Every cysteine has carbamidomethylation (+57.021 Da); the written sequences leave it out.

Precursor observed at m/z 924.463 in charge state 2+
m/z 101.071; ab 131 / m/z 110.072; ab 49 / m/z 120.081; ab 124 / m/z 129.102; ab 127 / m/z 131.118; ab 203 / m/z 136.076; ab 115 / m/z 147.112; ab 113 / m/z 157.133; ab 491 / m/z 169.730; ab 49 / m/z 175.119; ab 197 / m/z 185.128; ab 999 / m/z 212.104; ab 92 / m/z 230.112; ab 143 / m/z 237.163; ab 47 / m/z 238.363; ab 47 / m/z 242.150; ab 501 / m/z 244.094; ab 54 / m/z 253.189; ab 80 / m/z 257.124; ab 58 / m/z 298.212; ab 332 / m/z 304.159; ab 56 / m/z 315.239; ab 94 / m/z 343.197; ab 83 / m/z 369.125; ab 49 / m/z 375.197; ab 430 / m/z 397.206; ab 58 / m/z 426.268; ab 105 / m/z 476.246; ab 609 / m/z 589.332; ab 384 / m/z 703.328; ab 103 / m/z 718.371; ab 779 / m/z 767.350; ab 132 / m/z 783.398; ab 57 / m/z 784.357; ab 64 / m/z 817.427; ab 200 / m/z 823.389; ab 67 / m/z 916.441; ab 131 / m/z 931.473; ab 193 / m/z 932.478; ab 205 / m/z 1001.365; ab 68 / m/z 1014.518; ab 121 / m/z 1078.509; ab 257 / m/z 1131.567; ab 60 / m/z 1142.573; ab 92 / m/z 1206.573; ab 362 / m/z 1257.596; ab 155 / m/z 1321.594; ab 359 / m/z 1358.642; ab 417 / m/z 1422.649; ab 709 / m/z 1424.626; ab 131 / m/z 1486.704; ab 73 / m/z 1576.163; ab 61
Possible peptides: {"ALLQTDQM[+15.9949]NVELTAER": "99%"}
Cleavages seen: 14 of 15 | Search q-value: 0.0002 | Observed mass: 1846.911 Da | Order not fixed by the main ion series: A1-L2
Peak labels: 185.128 -> b2, 718.371 -> y6, 1422.649 -> y12, 476.246 -> y4, 242.150 -> int LQ, 157.133 -> a2, 375.197 -> y3, 1358.642 -> y12-CH4SO, 589.332 -> y5, 1206.573 -> y10, 1321.594 -> y11, 298.212 -> b3, 1078.509 -> y9, 932.478 -> y8 isotope, 817.427 -> y7, 175.119 -> y1, 931.473 -> y8, 1257.596 -> y11-CH4SO, 230.112 -> int QT, 767.350 -> y13-NH3^2+, 101.071 -> imm(Q), 1014.518 -> y9-CH4SO, 426.268 -> b4, 703.328 -> y12-NH3^2+, 1142.573 -> y10-CH4SO, 212.104 -> int QT-H2O, 343.197 -> int LQT, 1486.704 -> y13-CH4SO, 823.389 -> y14-H2O^2+, 304.159 -> y2

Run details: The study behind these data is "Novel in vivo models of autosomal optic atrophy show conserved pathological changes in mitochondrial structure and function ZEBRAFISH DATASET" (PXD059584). The sample is from Danio rerio. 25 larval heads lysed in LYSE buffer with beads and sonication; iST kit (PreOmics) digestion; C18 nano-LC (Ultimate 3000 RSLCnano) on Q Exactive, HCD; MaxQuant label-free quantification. Recorded for this sample: material: larval heads. The protein sample was treated with trypsin for digestion. Spectra were acquired on Q Exactive. The peak lists were processed by MaxQuant, which moves fragments of known charge to their 1+ m/z.